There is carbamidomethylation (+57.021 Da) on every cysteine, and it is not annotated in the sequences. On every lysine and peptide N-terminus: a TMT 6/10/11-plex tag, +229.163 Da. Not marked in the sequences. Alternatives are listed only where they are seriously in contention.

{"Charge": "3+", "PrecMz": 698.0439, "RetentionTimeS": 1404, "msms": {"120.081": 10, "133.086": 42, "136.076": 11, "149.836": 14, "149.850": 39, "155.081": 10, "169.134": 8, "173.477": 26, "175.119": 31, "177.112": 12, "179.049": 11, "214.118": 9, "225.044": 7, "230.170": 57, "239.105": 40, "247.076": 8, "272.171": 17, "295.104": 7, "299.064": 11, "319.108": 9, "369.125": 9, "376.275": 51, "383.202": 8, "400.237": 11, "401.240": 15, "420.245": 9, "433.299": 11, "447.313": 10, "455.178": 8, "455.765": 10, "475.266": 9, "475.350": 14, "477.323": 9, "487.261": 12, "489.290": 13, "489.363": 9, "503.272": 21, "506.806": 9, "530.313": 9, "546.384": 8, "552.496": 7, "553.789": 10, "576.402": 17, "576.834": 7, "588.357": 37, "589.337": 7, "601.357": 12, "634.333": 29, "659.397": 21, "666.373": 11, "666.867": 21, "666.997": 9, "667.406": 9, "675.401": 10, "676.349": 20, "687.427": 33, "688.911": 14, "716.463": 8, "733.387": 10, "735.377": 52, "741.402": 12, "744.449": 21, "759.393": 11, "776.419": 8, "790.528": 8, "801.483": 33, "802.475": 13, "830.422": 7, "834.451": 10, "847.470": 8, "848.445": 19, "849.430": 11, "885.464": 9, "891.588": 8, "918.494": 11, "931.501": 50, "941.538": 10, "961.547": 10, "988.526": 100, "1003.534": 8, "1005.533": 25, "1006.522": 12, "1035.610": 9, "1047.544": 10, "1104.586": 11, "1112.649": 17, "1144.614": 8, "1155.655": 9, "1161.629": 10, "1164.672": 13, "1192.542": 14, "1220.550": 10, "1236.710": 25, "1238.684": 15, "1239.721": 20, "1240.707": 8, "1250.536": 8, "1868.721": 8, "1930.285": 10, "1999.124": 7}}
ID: SATVVGGM[Oxidation]GVGPVTFSPGAR, probability 0.99
Modifications: oxidation on M8
Elemental formula: C88[13C]4H151N24[15N]O28S
Theoretical neutral mass: 2091.0986 Da
Matched intensity: 34%
Source protein: Pherophorin domain-containing protein (CHLRE_11g482952v5, A0A2K3D8W3)
Location: 2259-2278
Protein's organism: Chlamydomonas reinhardtii
Annotated peaks: immonium F at 120.081, y1 at 175.119, VGG internal at 214.118, whole tag at 230.170, GGM[Oxidation]G internal at 319.108, y4-NH3 at 383.202, y4 at 400.237, y5 at 487.261, b3 at 489.290, b4 at 588.357, y6 at 634.333, b5 at 687.427, y7 at 735.377, b6 at 744.449, y8 at 834.451, y9 at 931.501, y10 at 988.526, b9 at 1005.533, b10 at 1104.586, y12 at 1144.614, b11 at 1161.629

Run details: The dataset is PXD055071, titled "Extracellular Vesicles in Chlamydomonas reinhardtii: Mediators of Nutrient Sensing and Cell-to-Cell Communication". The analysed material came from Chlamydomonas reinhardtii. Sample details: material: extracellular vesicles from culture medium. enzyme=trypsin. Mass spectrometer: Orbitrap Fusion. Fragmentation method: HCD.